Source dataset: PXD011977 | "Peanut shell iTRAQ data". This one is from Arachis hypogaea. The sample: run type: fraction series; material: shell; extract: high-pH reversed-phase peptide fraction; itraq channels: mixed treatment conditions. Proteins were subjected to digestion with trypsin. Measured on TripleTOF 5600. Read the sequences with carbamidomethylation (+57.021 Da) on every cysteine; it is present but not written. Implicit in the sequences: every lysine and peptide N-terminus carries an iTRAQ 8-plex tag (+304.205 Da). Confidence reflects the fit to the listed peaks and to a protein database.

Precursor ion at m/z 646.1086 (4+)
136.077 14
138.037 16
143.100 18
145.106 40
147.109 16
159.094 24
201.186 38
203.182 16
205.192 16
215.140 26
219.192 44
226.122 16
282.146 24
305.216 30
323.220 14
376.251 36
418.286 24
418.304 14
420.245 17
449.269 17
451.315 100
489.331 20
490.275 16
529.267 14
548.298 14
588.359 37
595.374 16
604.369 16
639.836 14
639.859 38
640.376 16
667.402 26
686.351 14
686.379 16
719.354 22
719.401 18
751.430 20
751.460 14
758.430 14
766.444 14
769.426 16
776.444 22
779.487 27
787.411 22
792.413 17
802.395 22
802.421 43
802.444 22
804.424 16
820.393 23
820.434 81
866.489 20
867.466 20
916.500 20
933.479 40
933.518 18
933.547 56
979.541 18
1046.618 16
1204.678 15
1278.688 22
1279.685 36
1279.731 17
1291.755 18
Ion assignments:
y1 +K	451.32
y3 +YH	751.43
y5 +ID	979.54
y5 2+	490.28
y8 +PTT	1278.69
y8 2+	639.86
b1 +A	376.25
b2 +L	489.33
b3 +D	604.37
b4 +D	719.40
b5 +T	820.43
b6 +I	933.52
b7 +I	1046.62
b9 +TG	1204.68
b5-H2O	802.42
imm Y	136.08
Candidate peptides:
* ALDDTIITGVPTTIDYHK	99%
Elemental formula: C102[13C]14H189N27[15N]2O36; Monoisotopic mass: 2580.4260 Da; Intensity explained: 32%; Cleavages seen: 12 of 17; Stretches of unproven order: T8-G9, P11-T13, I14-D15, Y16-H17